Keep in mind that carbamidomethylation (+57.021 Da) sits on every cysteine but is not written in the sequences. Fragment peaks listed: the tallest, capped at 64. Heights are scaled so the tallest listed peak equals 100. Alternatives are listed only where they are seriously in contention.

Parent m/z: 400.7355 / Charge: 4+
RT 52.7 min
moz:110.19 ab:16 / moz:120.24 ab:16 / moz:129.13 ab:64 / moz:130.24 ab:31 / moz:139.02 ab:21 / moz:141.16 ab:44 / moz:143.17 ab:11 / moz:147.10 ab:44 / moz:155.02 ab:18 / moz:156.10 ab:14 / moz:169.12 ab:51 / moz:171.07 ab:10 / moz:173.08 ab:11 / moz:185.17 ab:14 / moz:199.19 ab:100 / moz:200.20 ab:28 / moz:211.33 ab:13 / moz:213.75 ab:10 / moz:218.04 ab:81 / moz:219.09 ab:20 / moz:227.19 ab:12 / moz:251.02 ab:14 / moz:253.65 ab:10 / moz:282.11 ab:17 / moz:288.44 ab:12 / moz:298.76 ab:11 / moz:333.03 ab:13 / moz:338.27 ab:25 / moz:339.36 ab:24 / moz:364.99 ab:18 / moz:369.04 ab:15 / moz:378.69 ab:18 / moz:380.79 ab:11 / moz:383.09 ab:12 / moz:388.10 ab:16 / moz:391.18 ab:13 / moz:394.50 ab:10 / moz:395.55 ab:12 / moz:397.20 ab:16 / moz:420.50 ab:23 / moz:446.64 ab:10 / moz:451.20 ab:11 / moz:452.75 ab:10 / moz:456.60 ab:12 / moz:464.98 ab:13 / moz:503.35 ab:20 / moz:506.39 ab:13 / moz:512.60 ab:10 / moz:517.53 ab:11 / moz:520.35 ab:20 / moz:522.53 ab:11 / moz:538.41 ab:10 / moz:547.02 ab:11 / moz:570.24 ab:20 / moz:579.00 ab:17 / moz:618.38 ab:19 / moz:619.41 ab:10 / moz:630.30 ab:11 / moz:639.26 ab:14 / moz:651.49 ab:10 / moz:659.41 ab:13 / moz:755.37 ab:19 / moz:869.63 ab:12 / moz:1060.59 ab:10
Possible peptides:
#1 LLPALSHLHTALDAK (very strong)
Mods: none
Calculated mass: 1598.9144 Da
Intensity explained: 33%
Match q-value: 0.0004
From protein: Fumarate hydratase class II (fumC, A0AAX3W8Y6)
Residues: 167-181
Species: Methylorubrum extorquens
Observed mass: 1598.913 Da
Order taken from the database: P3-L5, H7-L8, T10-L12
Peak labels: 110.19: imm(H), 129.13: y1-H2O, 147.10: y1, 199.19: a2, 218.04: y2, 227.19: b2, 333.03: y3, 503.35: y9++, 547.02: y10++, 618.38: y6, 619.41: y6 13C, 755.37: y7

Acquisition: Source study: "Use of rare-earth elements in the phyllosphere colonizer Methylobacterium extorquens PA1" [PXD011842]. The sample is from Methylorubrum extorquens PA1. The sample: strain: PA1; material: bacterial cells; setting: in planta (Arabidopsis thaliana phyllosphere). Peptides were produced with trypsin as the protease. Mass spectrometer: Orbitrap Fusion. Fragmentation method: HCD. The fragment scans are low resolution (about ±0.5 m/z).